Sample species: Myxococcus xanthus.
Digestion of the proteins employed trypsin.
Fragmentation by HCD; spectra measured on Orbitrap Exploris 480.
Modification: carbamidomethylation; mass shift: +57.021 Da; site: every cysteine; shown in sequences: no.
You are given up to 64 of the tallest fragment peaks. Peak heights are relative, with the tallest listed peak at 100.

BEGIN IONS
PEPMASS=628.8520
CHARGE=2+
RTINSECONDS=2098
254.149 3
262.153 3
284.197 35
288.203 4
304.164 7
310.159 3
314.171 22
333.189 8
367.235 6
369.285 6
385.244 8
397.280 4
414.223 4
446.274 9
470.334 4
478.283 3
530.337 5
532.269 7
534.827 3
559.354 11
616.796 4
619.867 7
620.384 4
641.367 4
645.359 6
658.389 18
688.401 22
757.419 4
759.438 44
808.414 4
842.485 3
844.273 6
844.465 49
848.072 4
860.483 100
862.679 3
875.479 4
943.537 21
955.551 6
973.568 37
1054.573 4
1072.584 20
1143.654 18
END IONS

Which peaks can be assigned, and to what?
288.203: y2 +LR | 658.389: y5 +QEL | 844.465: y6 +W | 943.537: y7 +V | 1072.584: y8 +E | 314.171: b3 +LAE | 641.367: y5-NH3 | 414.223: y6-NH3^2+ | 1054.573: y8-H2O

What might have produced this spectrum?
* LAEVWQELLR	99%
Likely interfering peptide: LGLLTAELLASR [z=2] - 262.153: y2 | 284.197: b3 | 333.189: y3 | 397.280: b4 | 446.274: y4 | 559.354: y5 | 688.401: y6 | 759.438: y7 | 860.483: y8 | 973.568: y9